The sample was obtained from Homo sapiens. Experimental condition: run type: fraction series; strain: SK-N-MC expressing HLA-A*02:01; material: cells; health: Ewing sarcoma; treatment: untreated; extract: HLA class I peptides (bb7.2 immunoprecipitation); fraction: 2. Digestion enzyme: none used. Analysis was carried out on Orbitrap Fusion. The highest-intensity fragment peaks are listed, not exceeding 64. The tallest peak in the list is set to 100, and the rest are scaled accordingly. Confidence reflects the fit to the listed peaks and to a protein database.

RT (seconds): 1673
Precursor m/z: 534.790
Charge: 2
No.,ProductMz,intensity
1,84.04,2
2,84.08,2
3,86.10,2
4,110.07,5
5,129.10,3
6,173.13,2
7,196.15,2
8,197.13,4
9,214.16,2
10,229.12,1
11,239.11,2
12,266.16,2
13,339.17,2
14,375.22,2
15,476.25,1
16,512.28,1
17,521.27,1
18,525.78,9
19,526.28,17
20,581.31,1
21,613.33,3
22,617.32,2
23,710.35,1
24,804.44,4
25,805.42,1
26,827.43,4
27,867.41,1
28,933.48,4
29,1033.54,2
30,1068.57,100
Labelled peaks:
375.22,y3 +KEV
512.28,y4 +H
613.33,y5 +T
827.43,y7 +DV
476.25,b8^2
229.12,y2-18
339.17,b3-18
804.44,b7-18
805.42,b7-17
933.48,b8-18
214.16,a2
525.78,parent-18^2
526.28,parent-17^2
1068.57,parent
84.04,imm E-18
84.08,imm K-17
86.10,imm L/I
110.07,imm H
ID: QLDVTHKEV 99%
Mods: none | Chemical formula: C46H77N13O16 | Explained intensity: 87% | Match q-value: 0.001 | Stretches of unproven order: Q1-L2, D3-V4, K7-E8